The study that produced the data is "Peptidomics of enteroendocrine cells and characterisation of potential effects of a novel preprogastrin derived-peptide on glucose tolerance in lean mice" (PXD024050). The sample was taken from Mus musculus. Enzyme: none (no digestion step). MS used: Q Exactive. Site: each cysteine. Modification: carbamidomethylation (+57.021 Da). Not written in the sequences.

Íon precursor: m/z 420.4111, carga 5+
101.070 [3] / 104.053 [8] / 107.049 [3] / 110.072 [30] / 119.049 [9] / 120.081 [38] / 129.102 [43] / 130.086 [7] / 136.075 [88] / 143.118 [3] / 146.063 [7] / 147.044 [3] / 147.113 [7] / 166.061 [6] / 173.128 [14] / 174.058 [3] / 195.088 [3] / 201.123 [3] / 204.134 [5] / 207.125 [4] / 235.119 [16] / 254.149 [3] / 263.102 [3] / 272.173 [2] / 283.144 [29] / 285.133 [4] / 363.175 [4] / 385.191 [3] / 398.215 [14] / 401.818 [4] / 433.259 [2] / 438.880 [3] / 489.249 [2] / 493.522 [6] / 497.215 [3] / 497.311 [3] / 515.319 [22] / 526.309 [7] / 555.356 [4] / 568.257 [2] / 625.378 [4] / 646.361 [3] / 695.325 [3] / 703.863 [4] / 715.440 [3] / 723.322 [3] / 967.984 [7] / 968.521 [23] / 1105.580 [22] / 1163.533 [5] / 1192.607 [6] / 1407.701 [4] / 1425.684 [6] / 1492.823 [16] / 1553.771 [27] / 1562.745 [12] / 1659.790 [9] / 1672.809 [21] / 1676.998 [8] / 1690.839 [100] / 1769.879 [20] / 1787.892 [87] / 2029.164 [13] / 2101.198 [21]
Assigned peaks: 147.11 y1+; 204.13 y2+; 398.22 y4+; 526.31 y5+; 625.38 y6+; 968.52 y10+; 1105.58 y11+; 1192.61 y12+; 703.86 y14++; 1553.77 y15+; 1690.84 y16+; 1787.89 y17+; 967.98 y18++; 129.10 y1-H2O+; 130.09 y1-NH3+; 1769.88 y17-H2O+; 283.14 a2+; 195.09 HG internal; 207.13 PH-CO internal; 235.12 PH internal; 263.10 FD internal; 285.13 HF internal; 497.22 PHFD internal; 101.07 imm Q; 110.07 imm H; 120.08 imm F; 136.08 imm Y
Candidate: YFPHFDVSHGSAQVKGHGK, secure, 99%
PTMs: none
Molecular formula: C96H136N28O26
Precursor mass error: +0.5 ppm
Bonds covered: 13 of 18
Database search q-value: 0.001
Order taken from the database: D6-V7, G10-Q13, G16-H17